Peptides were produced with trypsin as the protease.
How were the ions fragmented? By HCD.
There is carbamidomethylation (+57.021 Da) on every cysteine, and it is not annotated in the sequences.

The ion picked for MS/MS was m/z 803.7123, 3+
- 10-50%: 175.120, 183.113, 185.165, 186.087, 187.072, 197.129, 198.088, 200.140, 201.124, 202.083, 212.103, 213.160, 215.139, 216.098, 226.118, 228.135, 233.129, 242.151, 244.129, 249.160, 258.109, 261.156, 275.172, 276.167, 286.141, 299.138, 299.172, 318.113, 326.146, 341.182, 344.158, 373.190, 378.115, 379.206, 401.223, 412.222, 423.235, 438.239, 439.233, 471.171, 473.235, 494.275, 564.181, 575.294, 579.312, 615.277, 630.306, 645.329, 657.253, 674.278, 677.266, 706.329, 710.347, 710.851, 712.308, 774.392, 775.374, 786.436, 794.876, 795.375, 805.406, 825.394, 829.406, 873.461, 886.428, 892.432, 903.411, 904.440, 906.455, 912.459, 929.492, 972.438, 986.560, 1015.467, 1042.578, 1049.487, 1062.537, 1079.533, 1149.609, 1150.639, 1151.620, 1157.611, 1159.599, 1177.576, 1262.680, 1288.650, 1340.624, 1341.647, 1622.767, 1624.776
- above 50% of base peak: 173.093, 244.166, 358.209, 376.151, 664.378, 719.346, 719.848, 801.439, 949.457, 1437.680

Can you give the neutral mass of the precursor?
It comes to 2408.115 Da, via (m/z − 1.00728) × 3.

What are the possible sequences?
* TAANSDNLGQPYDLGSVMHYGAK, 0.99

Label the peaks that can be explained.
b2 at 173.093, y2-18 at 200.140, y2-17 at 201.124, b3-18 at 226.118, b3 at 244.129, y3 at 275.172, DLG internal at 286.141, LGQ internal at 299.172, AANS internal at 344.158, PYD internal at 376.151, y4 at 438.239, y5 at 575.294, b7-17 at 657.253, b7 at 674.278, y6 at 706.329, y13-18^2 at 710.347, y13-18^2 iso1 at 710.851, y13^2 at 719.346, y13^2 iso1 at 719.848, y7 at 805.406, y8 at 892.432, y9 at 949.457, b10 at 972.438, y10 at 1062.537, y11 at 1177.576, y12 at 1340.624, y13 at 1437.680, y15 at 1622.767

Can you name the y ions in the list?
y3, y4, y5, y6, y7, y8, y9, y10, y11, y12, y13 and y15.

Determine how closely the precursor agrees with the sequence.
The theoretical value, m/z 803.7095, yields a relative error of +3.5 ppm.

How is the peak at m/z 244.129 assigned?
What appears at m/z 244.129 is b3, namely the first 3 residues (TAA), charge 1+.

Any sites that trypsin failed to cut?
Missed sites: 0.